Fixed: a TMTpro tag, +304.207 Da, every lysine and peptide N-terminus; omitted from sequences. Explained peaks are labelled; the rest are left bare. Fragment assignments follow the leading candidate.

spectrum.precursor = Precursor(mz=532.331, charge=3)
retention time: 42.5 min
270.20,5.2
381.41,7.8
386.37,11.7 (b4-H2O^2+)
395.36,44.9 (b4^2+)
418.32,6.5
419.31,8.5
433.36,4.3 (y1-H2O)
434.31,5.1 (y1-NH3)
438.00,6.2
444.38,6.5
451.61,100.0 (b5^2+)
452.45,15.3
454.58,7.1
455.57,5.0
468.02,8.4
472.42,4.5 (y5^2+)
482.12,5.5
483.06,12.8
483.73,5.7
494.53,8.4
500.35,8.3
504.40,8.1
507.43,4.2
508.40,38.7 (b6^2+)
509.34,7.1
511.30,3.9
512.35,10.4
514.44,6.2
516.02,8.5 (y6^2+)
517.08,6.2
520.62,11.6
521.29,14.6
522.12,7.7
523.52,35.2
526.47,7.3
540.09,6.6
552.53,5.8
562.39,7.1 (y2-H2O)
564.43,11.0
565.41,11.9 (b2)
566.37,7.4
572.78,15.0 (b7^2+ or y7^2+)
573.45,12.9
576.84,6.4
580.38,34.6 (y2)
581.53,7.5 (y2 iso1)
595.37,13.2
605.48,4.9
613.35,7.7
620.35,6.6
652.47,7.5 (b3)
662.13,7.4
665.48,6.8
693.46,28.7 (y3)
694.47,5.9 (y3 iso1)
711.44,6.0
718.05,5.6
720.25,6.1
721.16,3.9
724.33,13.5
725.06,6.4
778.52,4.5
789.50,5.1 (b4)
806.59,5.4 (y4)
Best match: FLSHLIEK, 0.99
Modified residues: only the fixed ones | Chemical formula: C63[13C]14H125N13[15N]4O18 | Calculated mass: 1593.9740 Da | Matched intensity: 48% | Source protein: Activating signal cointegrator 1 complex subunit 3 (ASCC3, Q8N3C0) | Measured neutral mass: 1593.971 Da

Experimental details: The sample material stems from Homo sapiens. HEK293T cells were subjected to Torin1 treatment or withdrawal of single amino acids, and newly synthesized proteins were labelled with azidohomoalanine, enriched on streptavidin and quantified by TMTpro 16plex. The sample: strain: HEK293T; material: cultured cells; extract: AHA-labelled newly synthesized proteins, streptavidin enrichment. The digesting enzyme was trypsin. Instrument: Orbitrap Fusion Lumos, CID. MS2 resolution: low (0.5 m/z tolerance).